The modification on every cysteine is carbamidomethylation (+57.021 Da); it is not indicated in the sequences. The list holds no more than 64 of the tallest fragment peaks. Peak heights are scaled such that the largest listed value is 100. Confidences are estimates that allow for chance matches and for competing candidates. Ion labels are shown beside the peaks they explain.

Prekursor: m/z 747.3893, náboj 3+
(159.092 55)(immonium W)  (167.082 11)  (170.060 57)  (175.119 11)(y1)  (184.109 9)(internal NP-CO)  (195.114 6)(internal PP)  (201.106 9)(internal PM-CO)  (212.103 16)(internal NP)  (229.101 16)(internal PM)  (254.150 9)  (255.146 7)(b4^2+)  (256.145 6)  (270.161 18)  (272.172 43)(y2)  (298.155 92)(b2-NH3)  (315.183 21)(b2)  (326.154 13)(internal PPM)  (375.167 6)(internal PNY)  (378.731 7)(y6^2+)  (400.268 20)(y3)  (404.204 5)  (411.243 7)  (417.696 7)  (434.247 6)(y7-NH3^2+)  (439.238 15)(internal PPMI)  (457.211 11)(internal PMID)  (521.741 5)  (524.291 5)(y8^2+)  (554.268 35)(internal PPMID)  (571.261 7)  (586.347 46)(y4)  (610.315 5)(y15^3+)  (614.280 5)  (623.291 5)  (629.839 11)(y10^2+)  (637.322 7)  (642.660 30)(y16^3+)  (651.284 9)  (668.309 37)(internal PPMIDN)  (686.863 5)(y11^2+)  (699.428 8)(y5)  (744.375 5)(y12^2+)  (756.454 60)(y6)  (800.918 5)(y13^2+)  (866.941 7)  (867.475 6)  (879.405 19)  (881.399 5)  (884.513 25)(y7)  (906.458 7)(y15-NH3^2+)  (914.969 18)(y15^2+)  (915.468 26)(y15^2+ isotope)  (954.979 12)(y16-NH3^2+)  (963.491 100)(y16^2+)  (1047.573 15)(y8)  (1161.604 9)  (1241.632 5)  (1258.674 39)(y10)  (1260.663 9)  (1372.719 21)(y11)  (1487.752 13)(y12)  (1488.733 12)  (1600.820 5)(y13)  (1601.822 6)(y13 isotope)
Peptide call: WKPPMIDNPNYQGIWKPR
ID confidence: high
PTMs: none | From protein: Calnexin (Canx, P35564) | Species: Mus musculus

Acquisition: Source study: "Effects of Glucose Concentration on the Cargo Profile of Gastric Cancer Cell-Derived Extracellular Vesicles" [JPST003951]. In terms of species, the sample is from Mus musculus. For digestion, trypsin was used. Data acquired on Q Exactive.